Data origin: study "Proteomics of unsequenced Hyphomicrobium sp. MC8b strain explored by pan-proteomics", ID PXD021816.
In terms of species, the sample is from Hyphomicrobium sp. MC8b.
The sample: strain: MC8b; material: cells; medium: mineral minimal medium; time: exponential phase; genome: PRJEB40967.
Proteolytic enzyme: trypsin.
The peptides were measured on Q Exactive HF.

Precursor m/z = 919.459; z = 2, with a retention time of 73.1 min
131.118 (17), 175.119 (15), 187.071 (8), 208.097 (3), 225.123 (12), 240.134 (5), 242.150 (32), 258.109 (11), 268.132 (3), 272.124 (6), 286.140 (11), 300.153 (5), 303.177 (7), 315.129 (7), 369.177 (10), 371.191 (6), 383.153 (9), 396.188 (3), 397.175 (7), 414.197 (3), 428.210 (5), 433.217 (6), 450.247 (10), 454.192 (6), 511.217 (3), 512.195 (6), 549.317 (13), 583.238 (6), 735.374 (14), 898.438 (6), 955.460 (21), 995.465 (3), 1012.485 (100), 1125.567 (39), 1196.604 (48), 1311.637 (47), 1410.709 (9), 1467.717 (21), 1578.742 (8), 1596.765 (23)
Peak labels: 175.119 y1 +R, 303.177 y2 +Q, 450.247 y3 +F, 549.317 y4 +V, 735.374 y6 +GE, 898.438 y7 +Y, 955.460 y8 +G, 1012.485 y9 +G, 1125.567 y10 +L, 1196.604 y11 +A, 1311.637 y12 +D, 1410.709 y13 +V, 1467.717 y14 +G, 1596.765 y15 +E, 242.150 b2 +IQ, 371.191 b3 +E, 428.210 b4 +G, 433.217 y3-17, 995.465 y9-17, 1578.742 y15-18, 225.123 b2-17, 187.071 int(EG), 258.109 int(QE), 272.124 int(GVD), 286.140 int(EGV), 300.153 int(DAL), 315.129 int(QEG), 414.197 int(QEGV)
Leading candidate: IQEGVDALGGYGEVFQR 0.99
Modifications: none
Molecular formula: C81H124N22O27
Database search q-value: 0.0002
Measured neutral mass: 1836.903 Da